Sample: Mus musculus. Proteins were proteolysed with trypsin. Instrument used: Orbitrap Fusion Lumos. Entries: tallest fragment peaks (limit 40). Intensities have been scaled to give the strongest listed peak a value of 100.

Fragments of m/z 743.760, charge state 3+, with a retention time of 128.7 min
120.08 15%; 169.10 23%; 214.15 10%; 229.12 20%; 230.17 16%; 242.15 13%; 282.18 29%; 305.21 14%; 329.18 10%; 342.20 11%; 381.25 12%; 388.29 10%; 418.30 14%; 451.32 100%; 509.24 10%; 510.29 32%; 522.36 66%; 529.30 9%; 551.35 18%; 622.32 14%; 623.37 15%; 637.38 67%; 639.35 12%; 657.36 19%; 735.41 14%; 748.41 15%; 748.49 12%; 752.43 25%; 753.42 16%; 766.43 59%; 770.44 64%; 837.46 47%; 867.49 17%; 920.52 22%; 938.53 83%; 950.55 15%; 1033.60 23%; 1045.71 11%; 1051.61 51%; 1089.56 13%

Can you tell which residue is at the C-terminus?
Lysine, written K.

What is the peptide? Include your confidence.
QLSQSLLPAIVELAEDAK(+304.21) (confidence 99%)

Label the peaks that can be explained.
internal PA = 169.10; a2+ = 214.15; internal VE = 229.12; b2+ = 242.15; internal LPA = 282.18; intact tag = 305.21; b3+ = 329.18; internal IVE = 342.20; internal PAIV = 381.25; y1+ = 451.32; internal PAIVE = 510.29; y2+ = 522.36; internal PAIVEL = 623.37; y3+ = 637.38; b6-H2O+ = 639.35; b6+ = 657.36; y4-H2O+ = 748.41; b7-H2O+ = 752.43; b7-NH3+ = 753.42; y4+ = 766.43; b7+ = 770.44; y5+ = 837.46; b8+ = 867.49; b9-H2O+ = 920.52; b9+ = 938.53; y6+ = 950.55; b10-H2O+ = 1033.60; b10+ = 1051.61